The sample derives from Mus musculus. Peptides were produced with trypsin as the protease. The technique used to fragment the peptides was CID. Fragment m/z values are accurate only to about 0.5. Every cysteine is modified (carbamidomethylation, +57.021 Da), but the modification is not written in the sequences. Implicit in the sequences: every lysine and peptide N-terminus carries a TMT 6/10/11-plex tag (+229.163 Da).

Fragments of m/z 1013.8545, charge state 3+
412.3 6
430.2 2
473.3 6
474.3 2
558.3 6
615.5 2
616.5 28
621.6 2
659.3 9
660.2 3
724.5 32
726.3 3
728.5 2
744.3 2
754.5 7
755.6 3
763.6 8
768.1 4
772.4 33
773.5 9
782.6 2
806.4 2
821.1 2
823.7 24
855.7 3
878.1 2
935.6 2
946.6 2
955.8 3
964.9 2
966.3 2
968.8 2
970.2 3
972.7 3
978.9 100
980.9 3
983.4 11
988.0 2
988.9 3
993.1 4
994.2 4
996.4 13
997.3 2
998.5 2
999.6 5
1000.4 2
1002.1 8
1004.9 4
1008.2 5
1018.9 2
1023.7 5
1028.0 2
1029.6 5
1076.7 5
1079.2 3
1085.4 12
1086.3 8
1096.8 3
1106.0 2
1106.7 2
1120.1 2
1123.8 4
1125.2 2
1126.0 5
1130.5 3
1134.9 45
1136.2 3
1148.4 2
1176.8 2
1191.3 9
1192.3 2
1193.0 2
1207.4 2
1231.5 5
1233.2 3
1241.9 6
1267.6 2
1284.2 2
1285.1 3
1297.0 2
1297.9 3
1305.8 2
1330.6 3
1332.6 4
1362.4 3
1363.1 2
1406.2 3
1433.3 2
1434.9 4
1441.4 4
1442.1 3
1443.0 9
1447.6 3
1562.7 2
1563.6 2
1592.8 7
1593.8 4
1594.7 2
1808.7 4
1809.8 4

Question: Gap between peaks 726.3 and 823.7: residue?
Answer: Gap 97.4: proline (P), residue mass 97.1.

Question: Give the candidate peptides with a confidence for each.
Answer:
* SLQTLPTDSSAFDTDTFCPPRPK (99%)

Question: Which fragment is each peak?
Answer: 1134.9: y(18)^2; 772.4: b(5); 724.5: y(17)^3 or y(10)^2; 616.5: y(8)^2; 823.7: y(5); 1085.4: b(8); 983.4: y(6); 659.3: b(4); 1191.3: y(19)^2; 773.5: b(5) iso1; 1086.3: b(8) iso1; 754.5: b(5)-18; 1592.8: b(13); 558.3: b(3); 473.3: y(2); 1593.8: b(13) iso1; 1809.8: b(15) iso1; 1332.6: b(22)^2; 1808.7: b(15); 1130.5: y(7); 1330.6: b(11); 660.2: b(4) iso1; 726.3: y(4); 1447.6: y(10); 1362.4: y(22)^2; 755.6: b(5)-18 iso1; 1562.7: y(11); 474.3: y(2) iso1; 1305.8: y(21)^2; 1284.2: b(21)^2; 1563.6: y(11) iso1; 430.2: b(2)

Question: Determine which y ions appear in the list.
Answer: y2, y4, y5, y6, y7, y8, y10, y11, y18, y19, y21 and y22.

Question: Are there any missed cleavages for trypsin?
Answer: No missed sites.